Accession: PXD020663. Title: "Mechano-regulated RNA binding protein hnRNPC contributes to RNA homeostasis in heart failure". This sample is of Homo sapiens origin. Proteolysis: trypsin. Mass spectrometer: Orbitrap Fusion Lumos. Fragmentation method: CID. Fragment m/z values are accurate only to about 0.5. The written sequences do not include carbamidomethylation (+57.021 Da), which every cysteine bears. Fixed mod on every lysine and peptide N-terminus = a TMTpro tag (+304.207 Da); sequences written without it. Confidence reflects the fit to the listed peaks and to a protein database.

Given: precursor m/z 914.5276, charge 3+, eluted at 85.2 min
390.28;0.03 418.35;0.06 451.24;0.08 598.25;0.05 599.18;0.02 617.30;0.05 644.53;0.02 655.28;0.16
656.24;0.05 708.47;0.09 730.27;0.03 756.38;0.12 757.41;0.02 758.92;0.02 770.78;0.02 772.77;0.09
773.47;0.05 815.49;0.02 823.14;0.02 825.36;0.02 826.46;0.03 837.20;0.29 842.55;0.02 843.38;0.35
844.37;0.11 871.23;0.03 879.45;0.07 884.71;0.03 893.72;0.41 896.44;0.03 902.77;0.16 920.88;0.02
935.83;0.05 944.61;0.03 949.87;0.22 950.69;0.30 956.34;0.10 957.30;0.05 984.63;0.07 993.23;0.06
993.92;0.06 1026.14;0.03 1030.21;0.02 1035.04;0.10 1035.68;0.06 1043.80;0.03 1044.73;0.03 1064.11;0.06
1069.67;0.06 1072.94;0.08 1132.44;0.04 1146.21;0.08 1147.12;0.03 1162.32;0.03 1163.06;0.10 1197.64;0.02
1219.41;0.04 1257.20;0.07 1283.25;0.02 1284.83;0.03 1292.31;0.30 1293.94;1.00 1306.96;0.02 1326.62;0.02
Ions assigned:
| m/z | ion |
|---|---|
| 451.24 | y_1 |
| 598.25 | y_2 |
| 655.28 | y_3 |
| 756.38 | y_4 |
| 843.38 | y_5 |
| 956.34 | y_6 |
| 1069.67 | y_7 |
| 1197.64 | y_8 |
| 1326.62 | y_9 |
| 944.61 | y_11(2+) |
| 1026.14 | y_12(2+) |
| 1163.06 | y_14(2+) |
| 418.35 | b_1 |
| 708.47 | b_6(2+) |
| 772.77 | b_7(2+) |
| 837.20 | b_8(2+) |
| 893.72 | b_9(2+) |
| 949.87 | b_10(2+) |
| 1146.21 | b_14(2+) |
| 825.36 | y_5-H2O |
| 1035.04 | b_12-H2O(2+) |
| 390.28 | a_1 |
| 656.24 | y_3 iso1 |
| 757.41 | y_4 iso1 |
| 844.37 | y_5 iso1 |
| 957.30 | y_6 iso1 |
Potential peptides: {"ISWYKEEQLLSTGFK": "99%"}
Monoisotopic mass: 2740.5621 Da; Share of listed intensity explained: 47%; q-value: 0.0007; From protein: Titin (TTN, Q8WZ42); Position in protein: 3270-3284; Taxon: Homo sapiens; Order taken from the database: S2-W3, K5-E6